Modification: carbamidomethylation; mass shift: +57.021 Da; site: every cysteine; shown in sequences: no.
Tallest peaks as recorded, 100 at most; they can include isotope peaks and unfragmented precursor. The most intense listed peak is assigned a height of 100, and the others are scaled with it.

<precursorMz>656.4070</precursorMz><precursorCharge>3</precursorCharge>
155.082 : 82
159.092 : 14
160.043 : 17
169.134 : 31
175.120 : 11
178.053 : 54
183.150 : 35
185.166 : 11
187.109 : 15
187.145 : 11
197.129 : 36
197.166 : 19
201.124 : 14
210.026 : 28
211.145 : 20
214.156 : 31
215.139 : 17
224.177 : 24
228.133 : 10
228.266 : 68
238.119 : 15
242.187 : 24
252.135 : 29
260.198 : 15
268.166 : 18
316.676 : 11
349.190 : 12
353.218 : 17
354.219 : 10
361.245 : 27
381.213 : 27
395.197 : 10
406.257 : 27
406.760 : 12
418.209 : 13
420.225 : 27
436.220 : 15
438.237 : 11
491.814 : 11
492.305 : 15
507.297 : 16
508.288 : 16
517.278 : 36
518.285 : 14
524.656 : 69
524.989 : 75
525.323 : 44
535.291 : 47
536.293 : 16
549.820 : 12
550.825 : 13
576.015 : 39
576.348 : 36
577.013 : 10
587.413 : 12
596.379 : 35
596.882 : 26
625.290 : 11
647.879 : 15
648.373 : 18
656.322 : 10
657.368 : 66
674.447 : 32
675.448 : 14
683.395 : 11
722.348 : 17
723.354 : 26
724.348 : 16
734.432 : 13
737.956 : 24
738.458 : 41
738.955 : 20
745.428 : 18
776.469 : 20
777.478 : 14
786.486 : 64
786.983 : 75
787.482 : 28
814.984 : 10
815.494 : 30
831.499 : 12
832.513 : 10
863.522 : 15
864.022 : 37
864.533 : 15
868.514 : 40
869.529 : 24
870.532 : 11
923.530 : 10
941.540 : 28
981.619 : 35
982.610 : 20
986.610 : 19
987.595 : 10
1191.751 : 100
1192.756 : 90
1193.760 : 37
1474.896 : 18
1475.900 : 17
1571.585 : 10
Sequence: KLPGPPSVPILGHSLITLK (confidence 0.99)
Mods: none; Precursor neutral mass: 1966.199 Da; Stretches of unproven order: K1-L2, P6-V8, P9-I10, L18-K19
Ion assignments: 260.20: y2, 361.25: y3, 587.41: y5, 674.45: y6, 406.26: y7++, 868.51: y8, 981.62: y9, 1191.75: y11, 596.38: y11++, 1474.90: y14, 737.96: y14++, 786.49: y15++, 814.98: y16++, 863.52: y17++, 576.02: y17+++, 242.19: b2, 776.47: b8, 986.61: b10, 224.18: b2-H2O, 252.14: internal-PGP, 268.17: internal-LPG, 349.19: internal-PGPP, 381.21: internal-PPSV, 436.22: internal-PGPPS, 535.29: internal-PGPPSV, 406.76: y7++ M+1, 536.29: internal-PGPPSV M+1, 576.35: y17+++ M+1, 596.88: y11++ M+1, 675.45: y6 M+1, 738.46: y14++ M+1, 738.96: y14++ M+2, 777.48: b8 M+1, 786.98: y15++ M+1, 787.48: y15++ M+2, 1192.76: y11 M+1, 1193.76: y11 M+2, 1475.90: y14 M+1

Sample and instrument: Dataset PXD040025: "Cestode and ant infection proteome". Species sampled: Temnothorax nylanderi. Haemolymph in ammonium bicarbonate, reduced (DTT), alkylated (iodoacetamide), LysC/trypsin digested, C18 StageTip; nanoLC 50 cm C18, 90 min gradient, Orbitrap Exploris 480 Top20 DDA with HCD. The enzyme used for digestion was trypsin. Fragmentation technique: HCD.